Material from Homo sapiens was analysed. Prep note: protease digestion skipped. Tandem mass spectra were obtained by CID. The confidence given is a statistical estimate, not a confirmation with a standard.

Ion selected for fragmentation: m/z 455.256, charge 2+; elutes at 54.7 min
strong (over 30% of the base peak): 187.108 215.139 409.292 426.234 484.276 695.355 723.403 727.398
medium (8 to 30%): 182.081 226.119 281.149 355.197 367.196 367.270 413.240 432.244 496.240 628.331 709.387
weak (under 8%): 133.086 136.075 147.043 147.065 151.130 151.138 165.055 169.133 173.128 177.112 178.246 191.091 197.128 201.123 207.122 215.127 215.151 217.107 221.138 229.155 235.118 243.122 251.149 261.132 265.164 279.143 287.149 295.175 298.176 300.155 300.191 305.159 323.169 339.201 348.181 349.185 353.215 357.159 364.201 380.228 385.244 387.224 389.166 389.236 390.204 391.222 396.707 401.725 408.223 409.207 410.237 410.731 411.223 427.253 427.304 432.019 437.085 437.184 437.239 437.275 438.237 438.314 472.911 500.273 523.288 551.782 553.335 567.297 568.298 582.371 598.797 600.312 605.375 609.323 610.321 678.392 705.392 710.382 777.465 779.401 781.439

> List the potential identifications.
SLPQPSIPA - 99%

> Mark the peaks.
a2: 173.128
y2: 187.108
b2: 201.123
b3: 298.176
y3: 300.191
int(PQP): 323.169
int(LPQ): 339.201
y4: 387.224
b4-H2O: 408.223
b4-NH3: 409.207
b4: 426.234
y5: 484.276
b5: 523.288
b6: 610.321
b7-H2O: 705.392
y7: 709.387
b7: 723.403

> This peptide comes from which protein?
Serine/threonine-protein kinase WNK1 (WNK1, Q9H4A3), residues 101 to 109.

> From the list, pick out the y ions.
y2, y3, y4, y5 and y7.